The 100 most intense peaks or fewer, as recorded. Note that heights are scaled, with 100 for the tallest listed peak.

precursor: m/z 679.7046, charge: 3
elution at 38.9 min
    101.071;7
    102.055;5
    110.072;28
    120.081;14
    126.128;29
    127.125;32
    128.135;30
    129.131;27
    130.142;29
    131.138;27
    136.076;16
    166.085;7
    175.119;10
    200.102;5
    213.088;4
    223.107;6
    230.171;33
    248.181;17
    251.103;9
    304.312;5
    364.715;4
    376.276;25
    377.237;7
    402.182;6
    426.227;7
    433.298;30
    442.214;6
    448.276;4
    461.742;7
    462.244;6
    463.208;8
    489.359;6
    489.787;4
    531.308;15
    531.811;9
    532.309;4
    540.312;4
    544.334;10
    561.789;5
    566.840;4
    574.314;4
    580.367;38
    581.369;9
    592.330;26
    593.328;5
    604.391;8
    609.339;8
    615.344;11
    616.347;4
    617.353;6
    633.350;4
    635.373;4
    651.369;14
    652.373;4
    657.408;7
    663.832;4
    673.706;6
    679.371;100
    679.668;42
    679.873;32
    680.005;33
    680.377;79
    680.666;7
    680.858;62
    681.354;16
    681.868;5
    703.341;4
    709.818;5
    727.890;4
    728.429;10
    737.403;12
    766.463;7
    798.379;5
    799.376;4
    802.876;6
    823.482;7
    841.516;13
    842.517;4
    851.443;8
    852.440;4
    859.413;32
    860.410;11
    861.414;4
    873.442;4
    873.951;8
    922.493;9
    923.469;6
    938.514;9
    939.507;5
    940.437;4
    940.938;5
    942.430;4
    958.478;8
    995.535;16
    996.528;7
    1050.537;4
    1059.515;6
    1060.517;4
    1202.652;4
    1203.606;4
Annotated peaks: 101.071 Imm-Q, 110.072 Imm-H, 120.081 Imm-F, 126.128 reporter ion, 127.125 reporter ion, 128.135 reporter ion, 129.131 reporter ion, 130.142 reporter ion, 131.138 reporter ion, 175.119 y1, 230.171 tag ion, 364.715 b4²⁺, 463.208 y3, 489.787 b6²⁺, 531.308 b7-H2O²⁺, 531.811 b7-H2O²⁺+i, 532.309 b7-H2O²⁺+2i, 540.312 b7²⁺, 615.344 b3, 616.347 b3+i, 673.706 prec-H2O³⁺, 728.429 b4, 841.516 b5, 842.517 b5+i, 859.413 y7, 860.410 y7+i, 861.414 y7+2i, 923.469 b14-NH3²⁺, 958.478 y8, 1059.515 y9, 1060.517 y9+i
Top candidate: [TMT6plex]-TFHLLHTVPALDQC[Carbamidomethyl]R
Probability: 98%
Close rivals: none close
Mods: a TMT 6/10/11-plex tag on the N-terminus and carbamidomethylation on C14
Chemical formula: C88[13C]4H146N25[15N]O24S
Calculated monoisotopic mass: 2036.0829 Da
Error: +4.5 ppm
Matched intensity: 34%

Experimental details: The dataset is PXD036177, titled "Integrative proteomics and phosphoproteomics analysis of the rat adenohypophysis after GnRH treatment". The sample originates from Rattus norvegicus. The sample: material: adenohypophysis; multiplexed conditions: negative control and GnRH (gonadorelin) treated. Proteins were proteolysed with trypsin. The spectra come from Q Exactive HF, and fragmentation was by HCD.